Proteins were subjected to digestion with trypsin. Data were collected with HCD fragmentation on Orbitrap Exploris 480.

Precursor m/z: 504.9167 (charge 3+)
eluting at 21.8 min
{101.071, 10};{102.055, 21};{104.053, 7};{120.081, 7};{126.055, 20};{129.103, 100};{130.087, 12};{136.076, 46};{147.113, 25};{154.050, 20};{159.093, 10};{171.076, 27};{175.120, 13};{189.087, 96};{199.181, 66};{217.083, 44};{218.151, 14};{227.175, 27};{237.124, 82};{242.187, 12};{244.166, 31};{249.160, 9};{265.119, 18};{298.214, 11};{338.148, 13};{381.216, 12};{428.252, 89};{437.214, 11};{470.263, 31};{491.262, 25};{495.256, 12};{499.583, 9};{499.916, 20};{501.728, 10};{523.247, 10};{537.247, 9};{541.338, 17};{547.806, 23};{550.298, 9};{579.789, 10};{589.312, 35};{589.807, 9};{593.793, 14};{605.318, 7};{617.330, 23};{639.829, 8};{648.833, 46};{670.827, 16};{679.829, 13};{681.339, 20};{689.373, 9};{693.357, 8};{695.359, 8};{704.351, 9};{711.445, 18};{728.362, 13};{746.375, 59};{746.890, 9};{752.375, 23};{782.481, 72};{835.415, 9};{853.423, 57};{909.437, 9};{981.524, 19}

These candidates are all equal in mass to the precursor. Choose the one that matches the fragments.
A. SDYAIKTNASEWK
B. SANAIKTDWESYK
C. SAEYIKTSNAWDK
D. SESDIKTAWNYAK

(D)
Matched ions (b and y): 1 for A, 1 for B, 1 for C and 13 for D.

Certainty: very high, 99%
Marked peaks: imm. E at 102.06 | y1-H2O at 129.10 | y1-NH3 at 130.09 | imm. Y at 136.08 | y1 at 147.11 | imm. W at 159.09 | a2 at 189.09 | b2 at 217.08 | y2 at 218.15 | y3 at 381.22 | y8++ at 491.26 | y4 at 495.26 | y9++ at 547.81 | y10++ at 605.32 | y11-H2O++ at 639.83 | y11++ at 648.83 | y5 at 681.34 | y12-H2O++ at 704.35 | y6 at 752.38 | y7-H2O at 835.42 | y7 at 853.42 | y8 at 981.52
Likely co-fragmented peptide: IIAAVIPPSK (2+), giving b2 at 227.18 | b3 at 298.21 | y4 at 428.25 | y5 at 541.34 | y7 at 711.45 | y8 at 782.48